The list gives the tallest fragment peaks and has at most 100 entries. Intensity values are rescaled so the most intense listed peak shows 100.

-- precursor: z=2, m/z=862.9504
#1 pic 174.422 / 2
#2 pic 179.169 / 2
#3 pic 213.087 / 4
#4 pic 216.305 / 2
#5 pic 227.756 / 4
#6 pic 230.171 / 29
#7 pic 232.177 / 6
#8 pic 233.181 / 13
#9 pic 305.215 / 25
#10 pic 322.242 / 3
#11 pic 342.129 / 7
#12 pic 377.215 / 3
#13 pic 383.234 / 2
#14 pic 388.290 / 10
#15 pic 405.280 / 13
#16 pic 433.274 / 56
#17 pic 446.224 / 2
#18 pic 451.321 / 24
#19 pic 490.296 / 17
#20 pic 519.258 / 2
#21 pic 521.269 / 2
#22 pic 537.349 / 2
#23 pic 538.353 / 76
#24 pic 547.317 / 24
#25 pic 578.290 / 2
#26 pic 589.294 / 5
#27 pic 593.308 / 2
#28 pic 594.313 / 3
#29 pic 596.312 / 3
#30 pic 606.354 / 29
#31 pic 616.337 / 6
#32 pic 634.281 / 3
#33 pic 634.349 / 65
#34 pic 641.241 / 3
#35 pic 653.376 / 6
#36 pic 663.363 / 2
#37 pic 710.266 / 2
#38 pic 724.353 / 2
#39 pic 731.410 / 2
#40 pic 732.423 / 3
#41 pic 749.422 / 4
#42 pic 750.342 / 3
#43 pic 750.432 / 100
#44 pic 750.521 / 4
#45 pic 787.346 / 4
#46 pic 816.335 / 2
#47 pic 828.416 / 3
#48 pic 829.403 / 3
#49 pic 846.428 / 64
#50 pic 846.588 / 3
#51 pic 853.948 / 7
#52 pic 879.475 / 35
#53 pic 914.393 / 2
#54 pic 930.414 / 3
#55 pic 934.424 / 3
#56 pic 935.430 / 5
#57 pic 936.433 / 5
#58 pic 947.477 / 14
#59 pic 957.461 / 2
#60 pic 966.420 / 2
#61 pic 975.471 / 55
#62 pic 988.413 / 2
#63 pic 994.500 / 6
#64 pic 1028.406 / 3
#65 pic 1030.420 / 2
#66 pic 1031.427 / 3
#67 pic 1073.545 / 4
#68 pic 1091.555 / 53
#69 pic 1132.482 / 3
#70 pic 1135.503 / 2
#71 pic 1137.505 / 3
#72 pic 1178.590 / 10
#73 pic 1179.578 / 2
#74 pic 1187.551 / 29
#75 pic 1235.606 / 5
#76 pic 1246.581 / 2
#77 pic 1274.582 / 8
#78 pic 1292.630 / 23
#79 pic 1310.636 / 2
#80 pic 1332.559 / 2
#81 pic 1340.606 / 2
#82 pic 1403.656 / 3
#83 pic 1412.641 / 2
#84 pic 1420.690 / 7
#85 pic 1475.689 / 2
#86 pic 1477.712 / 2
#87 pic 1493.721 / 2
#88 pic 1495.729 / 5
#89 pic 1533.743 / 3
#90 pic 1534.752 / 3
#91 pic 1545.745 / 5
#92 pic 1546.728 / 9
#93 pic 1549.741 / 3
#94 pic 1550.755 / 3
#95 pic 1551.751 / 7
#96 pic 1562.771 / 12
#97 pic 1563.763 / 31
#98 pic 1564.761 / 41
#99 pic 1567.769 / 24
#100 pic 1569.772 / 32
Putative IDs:
1) [+304.2071]-QGGSPDEPDSK[+304.2071] | firm
Modified residues: a TMTpro tag on the N-terminus and a TMTpro tag on K11 | Molecular formula: C60[13C]14H119N15[15N]4O27 | Calculated monoisotopic mass: 1723.8874 Da | Precursor mass error: -0.7 ppm | Intensity explained: 68% | Bonds covered: 10 of 10 | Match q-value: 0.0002 | Organism: Homo sapiens | Precursor neutral mass: 1723.886 Da | Residues the ladder does not order: none
Peak assignments:
* 750.432 = y_4
* 538.353 = y_2
* 634.349 = b_4
* 846.428 = b_6
* 433.274 = b_1
* 975.471 = b_7
* 1091.555 = y_7
* 879.475 = y_5
* 1187.551 = b_9
* 606.354 = a_4
* 305.215 = whole tag
* 547.317 = b_3
* 451.321 = y_1
* 1292.630 = y_10
* 490.296 = b_2
* 947.477 = a_7
* 405.280 = a_1
* 1178.590 = y_8
* 1274.582 = b_10
* 342.129 = internal-PDE
* 853.948 = parent-H2O²⁺
* 653.376 = y_3
* 616.337 = b_4-H2O
* 994.500 = y_6
* 1235.606 = y_9
* 1073.545 = y_7-H2O
* 213.087 = internal-PD
* 732.423 = y_4-H2O
* 828.416 = b_6-H2O
* 829.403 = b_6-NH3
* 641.241 = internal-PDEPDS
* 957.461 = b_7-H2O
* 1246.581 = a_10

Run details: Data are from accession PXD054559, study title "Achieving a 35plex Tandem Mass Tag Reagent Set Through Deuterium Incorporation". The specimen is from Homo sapiens. Sample conditions: material: cells. The digestion used trypsin. Fragmentation technique: HCD.